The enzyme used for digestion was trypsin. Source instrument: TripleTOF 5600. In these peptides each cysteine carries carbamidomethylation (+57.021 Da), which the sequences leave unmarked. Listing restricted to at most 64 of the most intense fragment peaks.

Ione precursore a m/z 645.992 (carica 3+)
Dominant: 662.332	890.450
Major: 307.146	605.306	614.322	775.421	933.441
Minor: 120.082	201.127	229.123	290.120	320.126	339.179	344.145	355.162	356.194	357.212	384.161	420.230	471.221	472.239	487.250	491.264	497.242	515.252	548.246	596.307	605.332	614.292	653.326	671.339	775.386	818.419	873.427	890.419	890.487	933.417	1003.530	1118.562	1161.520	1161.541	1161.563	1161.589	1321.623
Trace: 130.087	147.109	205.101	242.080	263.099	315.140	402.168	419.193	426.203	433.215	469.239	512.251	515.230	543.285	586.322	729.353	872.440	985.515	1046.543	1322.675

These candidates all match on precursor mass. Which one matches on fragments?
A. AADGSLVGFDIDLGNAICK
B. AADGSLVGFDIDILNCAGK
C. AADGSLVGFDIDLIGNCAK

Best fit: A
b and y ions with a match: 16 for A, 12 for B and 12 for C.

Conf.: firm
Identified fragments:
m/z 120.082: immonium F
m/z 130.087: y1-17
m/z 201.127: int(SL)
m/z 205.101: int(GF)
m/z 290.120: y2-17
m/z 307.146: y2
m/z 320.126: int(GFD)
m/z 356.194: int(LGNA)
m/z 384.161: b5-18
m/z 402.168: b5
m/z 420.230: y3
m/z 433.215: int(GFDI)
m/z 491.264: y4
m/z 497.242: b6-18
m/z 515.252: b6
m/z 586.322: a7
m/z 596.307: b7-18
m/z 605.306: y5
m/z 614.322: b7
m/z 653.326: b8-18
m/z 662.332: y6
m/z 671.339: b8
m/z 775.421: y7
m/z 818.419: b9
m/z 872.440: y8-18
m/z 873.427: y8-17
m/z 890.450: y8
m/z 933.441: b10
m/z 985.515: y9-18
m/z 1003.530: y9
m/z 1046.543: b11
m/z 1118.562: y10
m/z 1161.541: b12
m/z 1322.675: y12